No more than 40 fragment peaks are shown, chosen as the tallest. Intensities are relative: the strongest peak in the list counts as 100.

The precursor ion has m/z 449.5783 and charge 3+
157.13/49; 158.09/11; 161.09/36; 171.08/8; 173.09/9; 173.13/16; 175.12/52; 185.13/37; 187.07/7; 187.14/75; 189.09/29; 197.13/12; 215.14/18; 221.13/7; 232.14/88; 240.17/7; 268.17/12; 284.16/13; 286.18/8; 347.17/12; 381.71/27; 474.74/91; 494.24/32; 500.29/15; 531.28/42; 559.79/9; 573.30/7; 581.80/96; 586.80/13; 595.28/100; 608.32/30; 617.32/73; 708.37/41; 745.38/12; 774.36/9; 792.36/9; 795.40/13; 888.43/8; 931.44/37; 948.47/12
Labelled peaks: 175.12 -> y1; 381.71 -> y6 2+; 948.47 -> y8; 474.74 -> y8 2+; 531.28 -> y9 2+; 581.80 -> y10 2+; 617.32 -> y11 2+; 185.13 -> b2; 286.18 -> b3; 158.09 -> y1-NH3; 500.29 -> y4-NH3; 745.38 -> y6-NH3; 931.44 -> y8-NH3; 573.30 -> y10-NH3 2+; 608.32 -> y11-H2O 2+; 268.17 -> b3-H2O; 157.13 -> a2; 173.09 -> AT internal; 187.07 -> GE internal; 187.14 -> TI-CO internal; 197.13 -> TI-H2O internal; 215.14 -> TI internal
Sequence: IATIGENMSVRR [0.99]
Molecular formula: C55H99N19O18S; Calculated mass: 1345.7136 Da; Mass error: -0.4 ppm; Intensity explained: 62%; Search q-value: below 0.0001; Neutral mass: 1345.713 Da; Residues the ladder does not order: G5-E6, N7-R11

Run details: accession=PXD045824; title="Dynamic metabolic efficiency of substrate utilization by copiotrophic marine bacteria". The study covers Alteromonas macleodii and Ruegeria pomeroyi DSS-3. Sample conditions: strain: DSS-3; material: cells; medium: glucose + acetate. Proteins were cut into peptides with trypsin. Which instrument? Orbitrap Fusion.